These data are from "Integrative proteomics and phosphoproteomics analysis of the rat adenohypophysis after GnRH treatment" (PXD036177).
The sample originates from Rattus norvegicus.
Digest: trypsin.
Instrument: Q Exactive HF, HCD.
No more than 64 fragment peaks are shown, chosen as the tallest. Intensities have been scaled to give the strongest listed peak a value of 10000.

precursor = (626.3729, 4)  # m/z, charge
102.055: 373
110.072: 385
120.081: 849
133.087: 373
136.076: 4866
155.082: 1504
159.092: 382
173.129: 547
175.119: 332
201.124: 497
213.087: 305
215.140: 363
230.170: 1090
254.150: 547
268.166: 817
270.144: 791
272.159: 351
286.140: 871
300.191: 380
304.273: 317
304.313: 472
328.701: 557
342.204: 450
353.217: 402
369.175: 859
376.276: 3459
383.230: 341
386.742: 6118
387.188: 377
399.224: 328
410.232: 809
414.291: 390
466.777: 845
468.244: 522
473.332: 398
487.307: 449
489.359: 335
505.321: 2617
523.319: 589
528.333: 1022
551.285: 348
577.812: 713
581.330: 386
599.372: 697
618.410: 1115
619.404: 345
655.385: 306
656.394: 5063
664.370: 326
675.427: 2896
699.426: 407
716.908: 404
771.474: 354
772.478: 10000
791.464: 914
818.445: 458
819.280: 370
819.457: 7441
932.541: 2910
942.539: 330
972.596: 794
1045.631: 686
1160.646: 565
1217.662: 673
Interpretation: [+229.1629]-ALNAGYILN[+0.9840]GLTVSIPGLEK[+229.1629]
Estimated confidence: 98%
Calculated monoisotopic mass: 2501.4511 Da
Mass error: +4.6 ppm
Intensity explained: 78%
Backbone bonds with an ion: 13 of 19
From protein: Coatomer subunit gamma-1 (Copg1, Q4AEF8)
Measured neutral mass: 2501.462 Da
Matched peaks:
ion	m/z
y5	772.478
b6	819.457
y5(2+)	386.742
b5	656.394
imm. Y	136.076
y1	376.276
b7	932.541
y4	675.427
y2	505.321
internal PG	155.082
tag ion	230.170
b3	528.333
a6	791.464
internal LN[+0.9840]G	286.140
internal IPG	268.166
y7	972.596
b4	599.372
b8	1045.631
b9	1160.646
internal TV-CO	173.129
internal GLT-H2O	254.150
internal TV	201.124
internal ILN[+0.9840]	342.204
y2-H2O	487.307
b2	414.291
internal VSI	300.191
internal N[+0.9840]GLT	387.188
imm. E	102.055
internal LT	215.140
internal GLT	272.159
internal ILN[+0.9840]G	399.224